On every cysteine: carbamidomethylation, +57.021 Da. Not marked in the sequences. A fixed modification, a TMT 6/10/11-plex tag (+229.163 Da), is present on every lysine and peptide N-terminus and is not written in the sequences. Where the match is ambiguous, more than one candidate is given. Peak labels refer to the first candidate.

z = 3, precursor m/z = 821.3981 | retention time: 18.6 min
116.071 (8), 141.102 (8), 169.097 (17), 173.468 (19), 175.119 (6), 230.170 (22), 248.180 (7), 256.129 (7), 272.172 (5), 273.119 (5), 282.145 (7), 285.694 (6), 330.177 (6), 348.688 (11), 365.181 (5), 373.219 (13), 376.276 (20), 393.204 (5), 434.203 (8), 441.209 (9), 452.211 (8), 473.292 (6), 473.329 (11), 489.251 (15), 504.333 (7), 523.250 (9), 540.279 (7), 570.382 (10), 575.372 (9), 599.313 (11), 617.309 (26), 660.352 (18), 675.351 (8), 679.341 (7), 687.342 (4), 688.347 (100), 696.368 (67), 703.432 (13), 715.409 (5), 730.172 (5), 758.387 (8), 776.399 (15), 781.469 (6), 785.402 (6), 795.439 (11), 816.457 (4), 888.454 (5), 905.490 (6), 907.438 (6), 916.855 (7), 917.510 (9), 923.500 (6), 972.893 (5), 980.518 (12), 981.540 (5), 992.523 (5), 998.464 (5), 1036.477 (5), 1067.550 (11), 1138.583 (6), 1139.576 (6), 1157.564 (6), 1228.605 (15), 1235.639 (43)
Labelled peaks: 175.119 [y(1)], 373.219 [y(3)], 715.409 [y(7)], 816.457 [y(8)], 917.510 [y(9)], 998.464 [b(8)], 230.170 [tag ion]
Candidates:
1. TYSSSAGDGGSSSTATTSAALPTR - 0.90
Formula: C97[13C]4H165N28[15N]O42
Share of listed intensity explained: 8%
Backbone bonds with an ion: 6 of 23
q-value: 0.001
Taxon: Chaetomium thermophilum
Precursor neutral mass: 2461.172 Da
Residues the ladder does not order: T1-D8, G9-A15, S18-L21, P22-T23

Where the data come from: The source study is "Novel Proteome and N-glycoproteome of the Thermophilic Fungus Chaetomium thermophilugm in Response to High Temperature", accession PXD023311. Sample source (organism): Thermochaetoides thermophila. Experimental condition: strain: CGMCC 3.17990; material: mycelium; medium: CCM medium; time: 3 days growth; temperature: 30, 50 and 55 °C mixed in one TMT set; fraction: 2. Cleaved with trypsin. The fragmentation method was HCD, and the measurements were made on Q Exactive Plus.